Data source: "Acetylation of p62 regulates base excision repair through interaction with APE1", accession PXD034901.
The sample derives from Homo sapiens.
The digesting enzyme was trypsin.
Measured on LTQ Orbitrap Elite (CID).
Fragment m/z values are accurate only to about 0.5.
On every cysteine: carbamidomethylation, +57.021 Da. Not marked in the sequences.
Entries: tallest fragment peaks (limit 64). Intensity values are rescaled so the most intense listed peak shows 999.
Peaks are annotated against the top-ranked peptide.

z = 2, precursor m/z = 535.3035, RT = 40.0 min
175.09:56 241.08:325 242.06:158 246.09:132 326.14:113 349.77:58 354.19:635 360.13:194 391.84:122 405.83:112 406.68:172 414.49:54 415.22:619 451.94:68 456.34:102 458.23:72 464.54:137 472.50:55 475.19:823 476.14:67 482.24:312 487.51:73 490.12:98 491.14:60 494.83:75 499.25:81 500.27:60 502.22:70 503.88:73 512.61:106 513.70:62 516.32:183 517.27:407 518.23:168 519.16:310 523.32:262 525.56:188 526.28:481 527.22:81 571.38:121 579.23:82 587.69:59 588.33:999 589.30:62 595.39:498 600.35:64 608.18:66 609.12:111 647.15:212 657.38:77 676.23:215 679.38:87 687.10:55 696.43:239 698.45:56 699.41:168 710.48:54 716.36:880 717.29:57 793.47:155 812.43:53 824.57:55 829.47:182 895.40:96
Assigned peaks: 175.09 y1, 241.08 b2, 246.09 y2, 326.14 a3, 354.19 b3, 360.13 y3, 415.22 y7++, 458.23 y4-NH3, 475.19 y4, 476.14 y4 iso1, 482.24 b4, 526.28 parent-H2O++, 588.33 y5, 589.30 y5 iso1, 595.39 b5, 698.45 y6-H2O, 710.48 b6, 716.36 y6, 717.29 y6 iso1, 812.43 y7-NH3, 829.47 y7, 895.40 b8
Sequence: (+27.99)-IVLQIDNAR
How sure: fairly high
Chemical formula: C46H80N14O15 | Calculated mass: 1068.5928 Da | Intensity explained: 57% | Bonds covered: 7 of 8 | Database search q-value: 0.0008 | Observed mass: 1068.592 Da